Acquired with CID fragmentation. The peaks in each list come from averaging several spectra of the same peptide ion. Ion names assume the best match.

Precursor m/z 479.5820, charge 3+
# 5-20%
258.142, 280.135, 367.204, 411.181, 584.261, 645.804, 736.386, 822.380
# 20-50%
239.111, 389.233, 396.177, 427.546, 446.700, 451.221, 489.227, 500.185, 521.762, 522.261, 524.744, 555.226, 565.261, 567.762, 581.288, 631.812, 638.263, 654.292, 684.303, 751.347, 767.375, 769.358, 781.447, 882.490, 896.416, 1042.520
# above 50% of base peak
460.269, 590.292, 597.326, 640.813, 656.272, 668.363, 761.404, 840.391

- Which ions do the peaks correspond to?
  239.11: TH internal
258.14: b3
280.14: AHA internal
389.23: y3
427.55: y11^3+
451.22: HALE internal
460.27: y4
489.23: b9^2+
500.19: THC(cam)T internal
521.76: y9^2+
522.26: y9^2+ isotope
524.74: b10^2+
555.23: b5
581.29: b11^2+
590.29: y10^2+
597.33: y5
631.81: y11-18^2+
638.26: b6-18
640.81: y11^2+
645.80: b12^2+
656.27: b6
668.36: y6
751.35: b7-18
769.36: b7
781.45: y7
822.38: b8-18
840.39: b8
882.49: y8
1042.52: y9

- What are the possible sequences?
  - GVTHC(cam)TIAHALEK: firm